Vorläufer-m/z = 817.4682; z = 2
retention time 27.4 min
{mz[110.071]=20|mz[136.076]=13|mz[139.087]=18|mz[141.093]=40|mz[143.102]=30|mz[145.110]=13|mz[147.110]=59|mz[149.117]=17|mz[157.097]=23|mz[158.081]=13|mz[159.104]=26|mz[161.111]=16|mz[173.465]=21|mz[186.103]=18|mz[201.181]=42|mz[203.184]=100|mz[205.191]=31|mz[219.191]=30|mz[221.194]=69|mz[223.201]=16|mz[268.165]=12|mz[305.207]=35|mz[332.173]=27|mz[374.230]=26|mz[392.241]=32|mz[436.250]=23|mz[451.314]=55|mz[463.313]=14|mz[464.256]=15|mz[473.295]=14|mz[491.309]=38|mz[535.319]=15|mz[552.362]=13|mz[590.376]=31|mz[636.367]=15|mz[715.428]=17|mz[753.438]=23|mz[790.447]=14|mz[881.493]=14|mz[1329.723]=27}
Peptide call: [iTRAQ8plex]-SVVYQQSSK[iTRAQ8plex] - 99%
Chemical formula: C58[13C]14H120N18[15N]2O22 | Calculated monoisotopic mass: 1632.9296 Da | Precursor mass error: -4.8 ppm | Bond coverage: 6 of 8 | Source protein: Ubiquitin carboxyl-terminal hydrolase (USP10, A0A8D0SF52) | Residues: 619-627 | Residues whose order the peaks leave open: Q6-S8
Peak labels: {"y1": 451.31, "b1": 392.24, "b2": 491.31, "b3": 590.38, "b4": 753.44, "b5": 881.49, "b2-H2O": 473.30, "a2": 463.31, "imm(Y)": 136.08, "intact tag": 305.21}

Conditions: Sampled organism(s): Sus scrofa domesticus. The digesting enzyme was trypsin. The mass spectrometer used was Orbitrap Fusion, with HCD as the fragmentation method.